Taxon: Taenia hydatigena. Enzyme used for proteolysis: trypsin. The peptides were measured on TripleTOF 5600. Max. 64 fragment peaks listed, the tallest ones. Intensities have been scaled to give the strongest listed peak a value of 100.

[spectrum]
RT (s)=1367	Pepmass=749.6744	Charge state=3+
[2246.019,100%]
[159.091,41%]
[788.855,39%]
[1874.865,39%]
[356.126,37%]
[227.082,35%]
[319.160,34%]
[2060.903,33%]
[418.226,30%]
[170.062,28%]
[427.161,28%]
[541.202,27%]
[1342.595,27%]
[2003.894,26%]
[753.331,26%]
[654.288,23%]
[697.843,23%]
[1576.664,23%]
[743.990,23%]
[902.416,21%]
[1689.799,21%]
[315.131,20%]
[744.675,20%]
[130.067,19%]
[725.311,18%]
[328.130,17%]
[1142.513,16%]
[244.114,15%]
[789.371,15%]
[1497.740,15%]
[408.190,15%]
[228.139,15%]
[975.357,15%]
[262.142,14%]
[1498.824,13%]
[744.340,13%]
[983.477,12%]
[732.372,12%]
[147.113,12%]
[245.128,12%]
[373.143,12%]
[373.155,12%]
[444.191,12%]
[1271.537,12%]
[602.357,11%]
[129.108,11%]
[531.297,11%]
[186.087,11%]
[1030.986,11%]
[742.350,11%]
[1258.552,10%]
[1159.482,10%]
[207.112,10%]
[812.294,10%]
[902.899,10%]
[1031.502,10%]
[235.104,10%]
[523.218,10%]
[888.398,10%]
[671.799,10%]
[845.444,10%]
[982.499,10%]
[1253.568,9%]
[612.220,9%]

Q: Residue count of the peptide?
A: The peptide is 20 residues long.

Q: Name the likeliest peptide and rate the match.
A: WGEANIAYAEC[Carbamidomethyl]HDQALVGDK
ID confidence: almost certain
Could also be: -

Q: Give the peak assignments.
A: 147.11: y1+; 159.09: Imm-W; 186.09: AN internal; 262.14: y2+; 315.13: EAN internal; 319.16: y3+; 373.16: b3+; 418.23: y4+; 444.19: b4+; 541.20: b5-NH3+; 602.36: y6+; 654.29: b6-NH3+; 671.80: y12++; 742.35: b7+; 743.99: p-NH3+++; 744.34: y13-H2O++; 753.33: y13++; 788.86: y14++; 845.44: y8+; 888.40: b8-NH3+; 902.42: y16++; 982.50: y9+; 1030.99: y19++; 1142.51: y10+; 1253.57: y11-H2O+; 1342.60: y12+; 1689.80: y15+; 1874.87: y17+; 2003.89: y18+; 2060.90: y19+

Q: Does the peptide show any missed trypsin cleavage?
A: None present.

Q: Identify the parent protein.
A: 1,4-alpha-glucan branching enzyme (TcWFU_003043, A0ABR4QGS5, Taenia crassiceps), residues 286 to 305 (shared; other genes: 1).

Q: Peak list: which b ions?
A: b3, b4 and b7.

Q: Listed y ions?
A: y1, y2, y3, y4, y6, y8, y9, y10, y12, y13, y14, y15, y16, y17, y18 and y19.